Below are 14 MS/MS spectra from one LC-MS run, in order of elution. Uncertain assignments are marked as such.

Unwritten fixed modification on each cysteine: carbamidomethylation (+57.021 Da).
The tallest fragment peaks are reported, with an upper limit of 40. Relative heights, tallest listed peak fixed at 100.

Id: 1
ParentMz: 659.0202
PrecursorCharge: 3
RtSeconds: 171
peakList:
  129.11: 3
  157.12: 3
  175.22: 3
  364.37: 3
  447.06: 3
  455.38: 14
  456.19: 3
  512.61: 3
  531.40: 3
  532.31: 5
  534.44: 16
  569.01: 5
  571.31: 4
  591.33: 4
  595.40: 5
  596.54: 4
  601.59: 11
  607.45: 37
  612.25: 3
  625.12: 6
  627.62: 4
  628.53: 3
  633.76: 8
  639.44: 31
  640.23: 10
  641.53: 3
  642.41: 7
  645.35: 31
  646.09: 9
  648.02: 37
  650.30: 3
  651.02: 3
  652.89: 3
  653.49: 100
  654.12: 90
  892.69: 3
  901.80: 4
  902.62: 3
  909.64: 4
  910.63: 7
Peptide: no reliable match

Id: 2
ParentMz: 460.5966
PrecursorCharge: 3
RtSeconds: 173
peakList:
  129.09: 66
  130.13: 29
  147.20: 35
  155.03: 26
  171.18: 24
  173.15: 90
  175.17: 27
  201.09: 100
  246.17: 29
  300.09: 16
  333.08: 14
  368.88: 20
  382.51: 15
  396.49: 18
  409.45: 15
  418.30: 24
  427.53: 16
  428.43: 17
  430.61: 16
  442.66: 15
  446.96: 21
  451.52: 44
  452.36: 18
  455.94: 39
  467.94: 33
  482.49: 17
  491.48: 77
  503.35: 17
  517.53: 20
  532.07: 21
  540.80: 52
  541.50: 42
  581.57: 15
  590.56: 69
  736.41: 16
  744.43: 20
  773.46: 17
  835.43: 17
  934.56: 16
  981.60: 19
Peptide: AEVVAHGRGEKVK - confident
Calculated mass: 1378.7681 Da; Cleavages seen: 9 of 12; From protein: Large ribosomal subunit protein bL21 (rplU, P0AG49); Order not shown by the fragments: A1-E2, R8-G9, E10-K11
Annotation: 147.20 [y1]; 246.17 [y2]; 503.35 [y4]; 773.46 [y7]; 455.94 [y8(2+)]; 981.60 [y9]; 491.48 [y9(2+)]; 540.80 [y10(2+)]; 590.56 [y11(2+)]; 201.09 [b2]; 300.09 [b3]; 333.08 [b7(2+)]; 129.09 [y1-18]; 446.96 [y8-18(2+)]; 482.49 [y9-18(2+)]; 532.07 [y10-18(2+)]; 581.57 [y11-18(2+)]; 173.15 [a2]

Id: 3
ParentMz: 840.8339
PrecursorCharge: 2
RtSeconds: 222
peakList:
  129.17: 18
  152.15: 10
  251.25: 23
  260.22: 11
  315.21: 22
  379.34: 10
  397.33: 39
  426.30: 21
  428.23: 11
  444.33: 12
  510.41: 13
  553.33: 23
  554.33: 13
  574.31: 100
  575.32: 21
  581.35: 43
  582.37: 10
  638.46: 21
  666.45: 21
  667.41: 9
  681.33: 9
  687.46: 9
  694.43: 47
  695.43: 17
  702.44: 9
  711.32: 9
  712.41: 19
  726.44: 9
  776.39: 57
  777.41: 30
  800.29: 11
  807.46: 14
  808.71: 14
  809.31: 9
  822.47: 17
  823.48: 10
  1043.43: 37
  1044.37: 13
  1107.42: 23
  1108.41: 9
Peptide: KDGCM(ox)HCSDPGCLK - tentative
Annotation: 260.22 [y2]; 574.31 [y5]; 776.39 [y7]; 1107.42 [b9]; 129.17 [y1-18]; 444.33 [b4-17 or b7-18(2+)]; 575.32 [y5 isotope]; 777.41 [y7 isotope]; 1108.41 [b9 isotope]

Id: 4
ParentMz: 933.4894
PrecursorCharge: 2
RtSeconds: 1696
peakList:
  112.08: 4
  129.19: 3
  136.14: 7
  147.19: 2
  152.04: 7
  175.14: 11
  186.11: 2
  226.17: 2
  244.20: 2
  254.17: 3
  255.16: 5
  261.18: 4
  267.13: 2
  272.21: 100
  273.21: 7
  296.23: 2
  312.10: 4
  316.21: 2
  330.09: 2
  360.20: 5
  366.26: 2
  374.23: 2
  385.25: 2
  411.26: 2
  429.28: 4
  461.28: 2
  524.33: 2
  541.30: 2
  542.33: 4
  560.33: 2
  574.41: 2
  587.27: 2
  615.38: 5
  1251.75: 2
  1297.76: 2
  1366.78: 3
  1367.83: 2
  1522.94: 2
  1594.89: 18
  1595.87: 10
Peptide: LDRTEPTLNTAIPGDPR - fairly confident
Calculated mass: 1864.9643 Da; Cleavages seen: 5 of 16; From protein: Beta-lactamase (blaCTX-M-15, A0A348AW30); Order not shown by the fragments: L1-R3, T4-E5, P6-I12, P13-D15
Annotation: 175.14 [y1]; 272.21 [y2]; 541.30 [y5]; 385.25 [b3]; 615.38 [b5]; 1594.89 [b15]; 254.17 [y2-18]; 255.16 [y2-17]; 524.33 [y5-17]; 1595.87 [b15 isotope]

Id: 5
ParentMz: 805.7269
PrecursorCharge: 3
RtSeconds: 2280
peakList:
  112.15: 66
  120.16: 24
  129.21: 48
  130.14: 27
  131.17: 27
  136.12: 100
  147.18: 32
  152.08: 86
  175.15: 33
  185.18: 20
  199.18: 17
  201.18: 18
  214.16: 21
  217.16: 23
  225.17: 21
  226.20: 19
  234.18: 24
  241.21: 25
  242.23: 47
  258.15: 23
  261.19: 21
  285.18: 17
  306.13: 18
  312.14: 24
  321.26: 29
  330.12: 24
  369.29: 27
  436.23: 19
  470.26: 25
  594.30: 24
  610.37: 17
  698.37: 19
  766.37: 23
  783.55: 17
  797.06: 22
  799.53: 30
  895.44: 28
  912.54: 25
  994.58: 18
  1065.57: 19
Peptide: LQQAGIDVSHGLMM(ox)SEAEQLNK - leaning / LQQAGIDVSHGLM(ox)MSEAEQLNK - doubtful
Localization is not certain.
From protein: Riboflavin biosynthesis protein RibD (ribD, P25539)
Annotation (first sequence): 147.18 [y1]; 261.19 [y2]; 131.17 [y2(2+)]; 1065.57 [y9]; 242.23 [b2]; 912.54 [b9]; 610.37 [b12(2+)]; 129.21 [y1-18]; 225.17 [b2-17]; 594.30 [b6-17]; 895.44 [b9-17]; 214.16 [a2]; 470.26 [a5]; 698.37 [a7]

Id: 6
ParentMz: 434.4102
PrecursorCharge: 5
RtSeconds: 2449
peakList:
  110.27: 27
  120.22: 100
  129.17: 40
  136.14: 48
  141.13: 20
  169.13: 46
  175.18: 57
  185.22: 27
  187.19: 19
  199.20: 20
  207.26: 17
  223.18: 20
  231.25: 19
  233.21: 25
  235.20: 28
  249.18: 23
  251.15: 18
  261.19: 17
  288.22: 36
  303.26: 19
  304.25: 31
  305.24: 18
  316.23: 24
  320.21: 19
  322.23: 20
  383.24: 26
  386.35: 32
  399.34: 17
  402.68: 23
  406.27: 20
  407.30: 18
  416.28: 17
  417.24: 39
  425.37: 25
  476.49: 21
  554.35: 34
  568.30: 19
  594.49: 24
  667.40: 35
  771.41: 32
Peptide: EDRANELMEEFHIEHLR - fairly confident
Calculated mass: 2167.0117 Da; Cleavages seen: 6 of 16; From protein: Lipopolysaccharide export system ATP-binding protein LptB (lptB, P0A9V3); Order not shown by the fragments: E1-E10, F11-H12
Annotation: 175.18 [y1]; 288.22 [y2]; 425.37 [y3]; 554.35 [y4]; 667.40 [y5]; 476.49 [y7(2+)]; 383.24 [b3-18]; 568.30 [b5-18]; 120.22 [F immonium]

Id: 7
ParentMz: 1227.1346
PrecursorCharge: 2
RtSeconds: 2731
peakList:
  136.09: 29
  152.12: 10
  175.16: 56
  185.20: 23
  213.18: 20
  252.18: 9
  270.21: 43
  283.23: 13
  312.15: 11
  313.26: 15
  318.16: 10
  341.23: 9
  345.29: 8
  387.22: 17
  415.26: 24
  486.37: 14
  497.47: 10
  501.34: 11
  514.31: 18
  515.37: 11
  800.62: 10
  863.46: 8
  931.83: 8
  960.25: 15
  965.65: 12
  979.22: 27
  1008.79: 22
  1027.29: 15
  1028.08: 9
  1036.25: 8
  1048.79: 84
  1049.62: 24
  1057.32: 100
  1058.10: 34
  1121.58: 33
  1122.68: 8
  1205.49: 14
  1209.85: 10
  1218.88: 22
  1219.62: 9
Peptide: LVGAPPGYVGYEEGGYLTEAVRR - fairly confident
Calculated mass: 2452.2387 Da; Cleavages seen: 10 of 22; From protein: Chaperone protein ClpB (clpB, P63285); Order not shown by the fragments: L1-V2, Y8-V9, G10-E13, G14-E19, A20-R22
Annotation: 175.16 [y1]; 501.34 [y4]; 1121.58 [y10]; 800.62 [y14(2+)]; 931.83 [y16(2+)]; 960.25 [y17(2+)]; 1008.79 [y18(2+)]; 1057.32 [y19(2+)]; 213.18 [b2]; 270.21 [b3]; 341.23 [b4]; 252.18 [b3-18]; 185.20 [a2]; 313.26 [a4 or y2-18]; 136.09 [Y immonium]; 1122.68 [y10 isotope]

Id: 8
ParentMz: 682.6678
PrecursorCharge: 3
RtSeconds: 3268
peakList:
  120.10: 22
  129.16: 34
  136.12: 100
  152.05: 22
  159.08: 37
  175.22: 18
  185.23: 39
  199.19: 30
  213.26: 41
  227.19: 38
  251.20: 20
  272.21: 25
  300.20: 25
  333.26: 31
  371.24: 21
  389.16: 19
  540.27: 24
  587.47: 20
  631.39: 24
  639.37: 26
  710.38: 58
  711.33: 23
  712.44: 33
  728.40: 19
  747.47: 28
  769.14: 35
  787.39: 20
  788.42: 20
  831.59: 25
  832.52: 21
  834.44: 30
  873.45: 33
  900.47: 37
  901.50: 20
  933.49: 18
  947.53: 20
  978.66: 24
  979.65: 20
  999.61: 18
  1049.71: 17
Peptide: HLECVAYPELGMEAIWK - confident
Calculated mass: 2044.9751 Da; Cleavages seen: 9 of 16; From protein: Fumarate hydratase class I, anaerobic (fumB, P14407); Order not shown by the fragments: H1-L2, E3-C4, P8-E9, M12-I15, W16-K17
Annotation: 333.26 [y2]; 389.16 [y6(2+)]; 834.44 [y7]; 947.53 [y8]; 587.47 [y10(2+)]; 251.20 [b2]; 540.27 [b4]; 639.37 [b5]; 710.38 [b6]; 873.45 [b7]; 129.16 [y1-18]; 136.12 [Y immonium]; 159.08 [W immonium]; 711.33 [b6 isotope]

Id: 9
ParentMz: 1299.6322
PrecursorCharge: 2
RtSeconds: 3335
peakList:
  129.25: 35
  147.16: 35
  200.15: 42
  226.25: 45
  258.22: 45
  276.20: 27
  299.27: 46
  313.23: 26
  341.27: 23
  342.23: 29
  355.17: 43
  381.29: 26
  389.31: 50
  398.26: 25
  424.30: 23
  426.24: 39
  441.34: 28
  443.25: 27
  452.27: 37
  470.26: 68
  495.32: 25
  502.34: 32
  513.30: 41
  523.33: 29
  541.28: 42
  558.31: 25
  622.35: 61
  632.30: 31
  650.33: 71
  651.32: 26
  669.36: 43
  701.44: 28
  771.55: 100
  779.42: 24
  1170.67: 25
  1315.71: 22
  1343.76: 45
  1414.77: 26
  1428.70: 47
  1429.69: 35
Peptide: SPVNDHPFCLFNPQEDAQILEK - fairly confident
Calculated mass: 2597.2220 Da; Cleavages seen: 9 of 21; From protein: Serine/threonine kinase YeaG (yeaG, P0ACY5); Order not shown by the fragments: S1-N4, P7-N12, P13-D16, A17-Q18
Annotation: 147.16 [y1]; 276.20 [y2]; 389.31 [y3]; 502.34 [y4]; 701.44 [y6]; 1170.67 [y10]; 398.26 [b4]; 513.30 [b5]; 650.33 [b6]; 1428.70 [b12]; 258.22 [y2-18]; 1414.77 [y12-17]; 381.29 [b4-17]; 495.32 [b5-18]; 632.30 [b6-18]; 622.35 [a6]; 651.32 [b6 isotope]; 1429.69 [b12 isotope]

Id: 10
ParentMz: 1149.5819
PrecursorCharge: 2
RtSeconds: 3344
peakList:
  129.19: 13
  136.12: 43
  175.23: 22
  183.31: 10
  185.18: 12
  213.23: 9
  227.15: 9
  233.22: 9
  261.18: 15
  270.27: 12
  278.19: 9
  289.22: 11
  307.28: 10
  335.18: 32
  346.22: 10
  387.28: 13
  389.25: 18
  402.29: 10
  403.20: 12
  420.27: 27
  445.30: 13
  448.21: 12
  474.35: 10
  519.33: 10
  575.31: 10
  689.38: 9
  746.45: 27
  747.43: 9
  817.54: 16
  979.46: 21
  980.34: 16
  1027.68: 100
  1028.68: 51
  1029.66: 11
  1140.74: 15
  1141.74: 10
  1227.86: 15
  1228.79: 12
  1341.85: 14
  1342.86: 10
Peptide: GGYGIVSCYNSLPLAGGGSTLVR - confident
Calculated mass: 2297.1474 Da; Cleavages seen: 13 of 22; From protein: Uncharacterized protein YjjI (yjjI, P37342); Order not shown by the fragments: G1-Y3, V6-Y9, P13-L14, S19-T20, L21-V22
Annotation: 175.23 [y1]; 387.28 [y3]; 575.31 [y5]; 689.38 [y7]; 746.45 [y8]; 817.54 [y9]; 1027.68 [y11]; 1140.74 [y12]; 1227.86 [y13]; 1341.85 [y14]; 278.19 [b3]; 335.18 [b4]; 448.21 [b5]; 261.18 [b3-17]; 307.28 [a4]; 420.27 [a5]; 519.33 [a6]; 136.12 [Y immonium]; 747.43 [y8 isotope]; 1028.68 [y11 isotope]; 1141.74 [y12 isotope]; 1228.79 [y13 isotope]; 1342.86 [y14 isotope]

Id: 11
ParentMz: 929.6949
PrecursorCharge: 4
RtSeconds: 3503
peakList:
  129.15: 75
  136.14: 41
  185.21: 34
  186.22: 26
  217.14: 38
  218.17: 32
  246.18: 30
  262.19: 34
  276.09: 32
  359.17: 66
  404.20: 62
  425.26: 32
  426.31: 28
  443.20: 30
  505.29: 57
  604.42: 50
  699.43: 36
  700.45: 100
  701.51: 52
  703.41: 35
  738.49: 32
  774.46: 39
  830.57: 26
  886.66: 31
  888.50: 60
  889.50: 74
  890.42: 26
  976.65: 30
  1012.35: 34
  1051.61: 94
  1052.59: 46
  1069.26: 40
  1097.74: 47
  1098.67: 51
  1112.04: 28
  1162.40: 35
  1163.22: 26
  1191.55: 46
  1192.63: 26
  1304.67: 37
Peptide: CDKPVVMVGAMRPSTSM(ox)SADGPFNLYNAVVTAADK - tentative / CDKPVVMVGAM(ox)RPSTSMSADGPFNLYNAVVTAADK - doubtful / CDKPVVM(ox)VGAMRPSTSMSADGPFNLYNAVVTAADK - doubtful
Localization is not certain.
From protein: L-asparaginase 2 (ansB, P00805)
Annotation (first sequence): 262.19 [y2]; 505.29 [y5]; 604.42 [y6]; 703.41 [y7]; 774.46 [y8]; 888.50 [y9]; 1051.61 [y10]; 276.09 [b2]; 699.43 [b6]; 830.57 [b7]; 1069.26 [b20(2+)]; 1097.74 [b21(2+)]; 889.50 [b25(3+)]; 129.15 [y1-18]; 404.20 [y4 or b3]; 136.14 [Y immonium]; 1052.59 [y10 isotope]

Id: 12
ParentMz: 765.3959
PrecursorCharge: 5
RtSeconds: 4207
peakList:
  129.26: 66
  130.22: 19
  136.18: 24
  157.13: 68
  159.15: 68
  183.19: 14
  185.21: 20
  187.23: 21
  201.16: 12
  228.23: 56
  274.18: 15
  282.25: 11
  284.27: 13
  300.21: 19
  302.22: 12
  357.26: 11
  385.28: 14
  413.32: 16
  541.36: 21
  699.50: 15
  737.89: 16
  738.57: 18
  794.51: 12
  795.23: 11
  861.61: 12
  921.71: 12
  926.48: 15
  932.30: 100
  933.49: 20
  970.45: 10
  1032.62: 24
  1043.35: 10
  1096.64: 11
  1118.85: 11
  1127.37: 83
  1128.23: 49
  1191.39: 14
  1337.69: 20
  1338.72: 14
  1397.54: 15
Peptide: GVALSDWSTLPDSLKPALEAIALHGTEENFERVEK - fairly confident
Calculated mass: 3821.9476 Da; Cleavages seen: 11 of 34; From protein: Uncharacterized protein YecA (yecA, P0AD05); Order not shown by the fragments: G1-V2, L4-L10, P11-L14, P16-A17, E19-A22, G25-E28, N29-K35
Annotation: 921.71 [y7]; 1337.69 [y11]; 737.89 [y12(2+)]; 1043.35 [y18(2+)]; 1127.37 [y20(2+)]; 1191.39 [y21(2+)]; 1397.54 [y25(2+)]; 932.30 [y25(3+)]; 157.13 [b2]; 228.23 [b3]; 926.48 [b18(2+)]; 1118.85 [b22(2+)]; 357.26 [y3-18]; 129.26 [a2 or y1-18]; 794.51 [y13(2+) or y21(3+)]; 1032.62 [y8-18 or y28(3+)]; 159.15 [W immonium]; 1338.72 [y11 isotope]

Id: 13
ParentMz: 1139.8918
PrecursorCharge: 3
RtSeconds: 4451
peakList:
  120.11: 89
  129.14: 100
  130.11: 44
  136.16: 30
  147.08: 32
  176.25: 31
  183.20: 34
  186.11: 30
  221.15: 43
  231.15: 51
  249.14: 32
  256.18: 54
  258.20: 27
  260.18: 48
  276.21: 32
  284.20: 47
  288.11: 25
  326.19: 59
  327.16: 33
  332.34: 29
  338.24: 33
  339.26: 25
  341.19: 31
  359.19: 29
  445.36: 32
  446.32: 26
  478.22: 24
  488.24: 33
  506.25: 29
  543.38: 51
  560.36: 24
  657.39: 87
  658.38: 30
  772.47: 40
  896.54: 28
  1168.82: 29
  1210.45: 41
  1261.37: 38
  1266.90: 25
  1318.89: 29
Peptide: FTEGAFKDWGYELAREEFGGELIDGGPWLK - fairly confident
Calculated mass: 3416.6354 Da; Cleavages seen: 13 of 29; From protein: Isocitrate dehydrogenase [NADP] (icdA, A0A9Q7EEB3); Order not shown by the fragments: F1-T2, E3-A5, F6-K7, G10-E21
Annotation: 147.08 [y1]; 260.18 [y2]; 446.32 [y3]; 543.38 [y4]; 657.39 [y6]; 772.47 [y7]; 1168.82 [y21(2+)]; 1318.89 [y23(2+)]; 249.14 [b2]; 506.25 [b5]; 896.54 [b8]; 1210.45 [b21(2+)]; 1266.90 [b22(2+)]; 129.14 [y1-18]; 231.15 [b2-18]; 488.24 [b5-18]; 221.15 [a2]; 478.22 [a5]; 120.11 [F immonium]; 136.16 [Y immonium]; 658.38 [y6 isotope]

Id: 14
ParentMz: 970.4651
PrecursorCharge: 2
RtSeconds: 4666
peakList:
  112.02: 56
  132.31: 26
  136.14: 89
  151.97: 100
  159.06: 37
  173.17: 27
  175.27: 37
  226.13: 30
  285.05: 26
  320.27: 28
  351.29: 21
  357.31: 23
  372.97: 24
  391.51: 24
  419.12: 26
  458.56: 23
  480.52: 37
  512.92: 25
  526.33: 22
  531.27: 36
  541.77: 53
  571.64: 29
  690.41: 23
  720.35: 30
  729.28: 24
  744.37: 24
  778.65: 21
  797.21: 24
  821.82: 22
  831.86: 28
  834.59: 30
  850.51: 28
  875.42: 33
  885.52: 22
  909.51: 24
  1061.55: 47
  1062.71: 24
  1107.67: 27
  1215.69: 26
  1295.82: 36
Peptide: ISWEEAYDIIATNMQR - fairly confident
Calculated mass: 1938.9146 Da; Cleavages seen: 5 of 15; From protein: Dimethyl sulfoxide reductase DmsA (dmsA, P18775); Order not shown by the fragments: I1-E5, A6-Y7, D8-I9, A11-Q15
Annotation: 175.27 [y1]; 720.35 [y6]; 1061.55 [y9]; 1295.82 [y11]; 1107.67 [b9]; 173.17 [a2]; 531.27 [y9(2+) or y4-17]; 136.14 [Y immonium]; 159.06 [W immonium]; 1062.71 [y9 isotope]

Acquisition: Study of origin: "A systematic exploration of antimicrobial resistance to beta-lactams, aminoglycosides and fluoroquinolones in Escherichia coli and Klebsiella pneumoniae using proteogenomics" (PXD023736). Sample species: Escherichia coli. Sample conditions: material: cell pellet; medium: Mueller-Hinton II broth; time: overnight culture. Proteolysis was carried out with trypsin. The measurements used Orbitrap Fusion Lumos as the mass spectrometer and HCD for fragmentation. The fragment scans are low resolution (about ±0.5 m/z).